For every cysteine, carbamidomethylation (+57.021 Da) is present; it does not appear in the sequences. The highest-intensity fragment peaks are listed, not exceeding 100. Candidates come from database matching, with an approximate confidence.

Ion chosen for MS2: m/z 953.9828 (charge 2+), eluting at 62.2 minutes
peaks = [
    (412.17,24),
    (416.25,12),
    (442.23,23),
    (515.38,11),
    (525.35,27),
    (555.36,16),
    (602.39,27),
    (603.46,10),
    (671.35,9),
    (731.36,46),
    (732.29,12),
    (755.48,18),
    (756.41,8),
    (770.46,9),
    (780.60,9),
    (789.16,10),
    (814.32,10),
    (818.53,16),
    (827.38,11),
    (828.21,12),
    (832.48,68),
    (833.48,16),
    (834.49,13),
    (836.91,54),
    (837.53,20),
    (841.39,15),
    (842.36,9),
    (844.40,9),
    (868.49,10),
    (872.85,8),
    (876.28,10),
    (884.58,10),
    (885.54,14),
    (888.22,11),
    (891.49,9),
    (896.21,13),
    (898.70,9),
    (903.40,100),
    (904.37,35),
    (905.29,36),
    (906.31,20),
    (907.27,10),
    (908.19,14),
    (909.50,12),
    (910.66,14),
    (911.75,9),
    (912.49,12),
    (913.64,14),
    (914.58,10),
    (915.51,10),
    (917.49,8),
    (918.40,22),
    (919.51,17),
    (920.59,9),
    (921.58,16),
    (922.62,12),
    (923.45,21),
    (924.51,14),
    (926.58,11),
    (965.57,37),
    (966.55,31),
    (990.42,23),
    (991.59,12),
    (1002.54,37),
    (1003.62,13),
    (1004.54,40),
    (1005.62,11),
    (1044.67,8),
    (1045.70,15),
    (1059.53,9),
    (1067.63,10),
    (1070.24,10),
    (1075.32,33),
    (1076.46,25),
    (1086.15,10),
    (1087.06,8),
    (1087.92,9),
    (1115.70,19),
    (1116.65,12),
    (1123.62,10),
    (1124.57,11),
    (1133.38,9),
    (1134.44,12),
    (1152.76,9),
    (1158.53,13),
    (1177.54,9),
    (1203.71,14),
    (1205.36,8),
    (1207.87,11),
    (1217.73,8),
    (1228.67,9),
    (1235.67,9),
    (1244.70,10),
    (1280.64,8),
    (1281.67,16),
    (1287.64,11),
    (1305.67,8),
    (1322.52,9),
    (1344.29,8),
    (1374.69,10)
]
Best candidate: AYPMAEELVATESVIQR [secure]
PTMs: none | Monoisotopic mass: 1905.9506 Da | Mass error: +0.2 ppm | Backbone bonds with an ion: 10 of 16 | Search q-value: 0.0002 | Taxon: Trypanosoma cruzi | Measured neutral mass: 1905.951 Da | Residues whose order the peaks leave open: A1-Y2, P3-E6, I15-R17
Peaks accounted for: 416.25 [y3], 515.38 [y4], 602.39 [y5], 603.46 [y5 isotope], 731.36 [y6], 732.29 [y6 isotope], 832.48 [y7], 833.48 [y7 isotope], 836.91 [y15(2+)], 903.40 [y8], 904.37 [y8 isotope], 905.29 [b8], 906.31 [b8 isotope], 1002.54 [y9], 1003.62 [y9 isotope], 1004.54 [b9], 1005.62 [b9 isotope], 1075.32 [b10], 1076.46 [b10 isotope], 1115.70 [y10], 1116.65 [y10 isotope], 1158.53 [b11-H2O], 1244.70 [y11], 1287.64 [b12-H2O], 1305.67 [b12], 1374.69 [b13-H2O]

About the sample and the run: The sample comes from Trypanosoma cruzi Dm28c. Conditions of this sample: strain: Dm28c; genotype: wild type. The protease used was trypsin. The measurements were made on LTQ Orbitrap XL ETD. Fragment masses are of low resolution, good to about 0.5 m/z.